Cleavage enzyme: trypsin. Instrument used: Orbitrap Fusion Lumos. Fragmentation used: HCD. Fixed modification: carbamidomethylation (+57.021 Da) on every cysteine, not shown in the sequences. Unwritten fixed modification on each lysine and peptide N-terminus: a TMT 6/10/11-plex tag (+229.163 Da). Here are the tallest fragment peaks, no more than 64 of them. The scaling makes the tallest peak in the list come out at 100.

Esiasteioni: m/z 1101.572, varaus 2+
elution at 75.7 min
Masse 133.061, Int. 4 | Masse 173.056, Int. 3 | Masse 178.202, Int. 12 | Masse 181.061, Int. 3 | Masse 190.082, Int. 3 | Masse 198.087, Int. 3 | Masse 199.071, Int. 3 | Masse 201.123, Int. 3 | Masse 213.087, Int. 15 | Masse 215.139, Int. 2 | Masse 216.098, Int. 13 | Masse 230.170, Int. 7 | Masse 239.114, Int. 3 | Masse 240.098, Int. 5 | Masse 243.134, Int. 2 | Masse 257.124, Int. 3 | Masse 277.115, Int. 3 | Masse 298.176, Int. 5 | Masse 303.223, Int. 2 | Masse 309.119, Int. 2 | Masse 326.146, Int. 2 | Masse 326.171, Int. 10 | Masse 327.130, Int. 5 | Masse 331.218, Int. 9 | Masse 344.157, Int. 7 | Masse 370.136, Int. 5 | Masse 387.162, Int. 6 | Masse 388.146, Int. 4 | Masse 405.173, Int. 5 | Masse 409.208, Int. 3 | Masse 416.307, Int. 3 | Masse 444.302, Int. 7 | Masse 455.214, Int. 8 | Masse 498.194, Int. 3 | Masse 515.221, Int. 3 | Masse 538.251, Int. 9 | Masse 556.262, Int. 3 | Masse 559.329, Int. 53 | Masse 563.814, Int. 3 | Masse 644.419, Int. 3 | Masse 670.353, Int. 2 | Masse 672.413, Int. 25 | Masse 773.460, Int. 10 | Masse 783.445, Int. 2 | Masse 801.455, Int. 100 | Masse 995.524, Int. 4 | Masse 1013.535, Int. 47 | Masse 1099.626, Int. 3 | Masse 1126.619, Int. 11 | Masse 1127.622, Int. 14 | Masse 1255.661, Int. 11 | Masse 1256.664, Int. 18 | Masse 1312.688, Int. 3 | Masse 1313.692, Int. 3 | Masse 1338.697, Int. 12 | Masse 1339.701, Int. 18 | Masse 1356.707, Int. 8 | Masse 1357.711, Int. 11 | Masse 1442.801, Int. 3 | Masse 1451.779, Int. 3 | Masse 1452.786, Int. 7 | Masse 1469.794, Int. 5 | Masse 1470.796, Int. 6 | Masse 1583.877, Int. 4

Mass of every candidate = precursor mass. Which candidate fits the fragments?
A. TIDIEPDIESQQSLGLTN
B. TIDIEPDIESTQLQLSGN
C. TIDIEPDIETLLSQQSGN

C, namely TIDIEPDIETLLSQQSGN. Matched b and y ions stand at 9 for A, 11 for B and 14 for C.

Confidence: 0.99
Fragment annotation: 133.061 = y1; 173.056 = y2-NH3; 190.082 = y2; 198.087 = internal-SQ-H2O; 201.123 = internal-LS; 213.087 = internal-PD; 215.139 = internal-TL; 216.098 = internal-SQ; 230.170 = whole tag; 243.134 = internal-IE; 257.124 = internal-QQ; 277.115 = y3; 303.223 = a1; 326.146 = internal-SQQ-H2O; 326.171 = internal-PDI; 331.218 = b1; 344.157 = internal-SQQ; 387.162 = y4-H2O; 388.146 = y4-NH3; 405.173 = y4; 416.307 = a2; 444.302 = b2; 455.214 = internal-DIEP; 515.221 = y5-H2O; 556.262 = internal-PDIET; 559.329 = b3; 644.419 = a4; 672.413 = b4; 773.460 = a5; 783.445 = b5-H2O; 801.455 = b5; 995.524 = b7-H2O; 1013.535 = b7; 1126.619 = b8; 1127.622 = b8 iso1; 1255.661 = b9; 1338.697 = b10-H2O; 1339.701 = b10-H2O iso1; 1356.707 = b10; 1357.711 = b10 iso1; 1451.779 = b11-H2O; 1469.794 = b11; 1470.796 = b11 iso1